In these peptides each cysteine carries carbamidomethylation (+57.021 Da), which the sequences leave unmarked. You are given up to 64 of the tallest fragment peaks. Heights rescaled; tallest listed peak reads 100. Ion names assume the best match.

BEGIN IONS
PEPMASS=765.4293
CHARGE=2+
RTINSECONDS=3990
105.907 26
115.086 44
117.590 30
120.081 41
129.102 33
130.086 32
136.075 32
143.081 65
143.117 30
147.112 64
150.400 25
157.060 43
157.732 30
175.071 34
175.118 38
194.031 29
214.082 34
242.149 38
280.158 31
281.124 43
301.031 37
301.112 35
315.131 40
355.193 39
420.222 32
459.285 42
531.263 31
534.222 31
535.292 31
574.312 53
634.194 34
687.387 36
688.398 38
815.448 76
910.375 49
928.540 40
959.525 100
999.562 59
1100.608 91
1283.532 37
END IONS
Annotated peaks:
  147.112 y1 +K
  459.285 y4 +QAL
  574.312 y5 +D
  687.387 y6 +L
  815.448 y7 +Q
  928.540 y8 +L
  999.562 y9 +A
  1100.608 y10 +T
  143.081 b2 +AA
  531.263 b6
  129.102 y1-18
  130.086 y1-17
  115.086 a2
What it could be:
1) AASSLTALQLDQALK 0.90
PTMs: none; Chemical formula: C66H116N18O23; Monoisotopic mass: 1528.8461 Da; Mass error: -1.3 ppm; Explained intensity: 40%; Backbone bonds with an ion: 9 of 14; From protein: DNA polymerase III subunit delta (holA, A0A0K2GJ29); Location: 2-16; Taxon: Nitrospira moscoviensis; Residues the ladder does not order: S3-L5, Q12-L14

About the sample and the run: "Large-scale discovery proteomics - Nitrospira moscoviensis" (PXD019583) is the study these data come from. Organism: Nitrospira moscoviensis. Conditions of this sample: run type: fraction series; strain: M-1; genome: NZ_CP011801.1; material: cells; medium: NOB mineral salts medium with nitrite; setting: membrane bioreactor, steady state; extract: soluble protein fraction, high pH reversed-phase fractionated; fraction: high pH fraction 5. Peptides were generated by digestion with trypsin. MS/MS acquired on Q Exactive.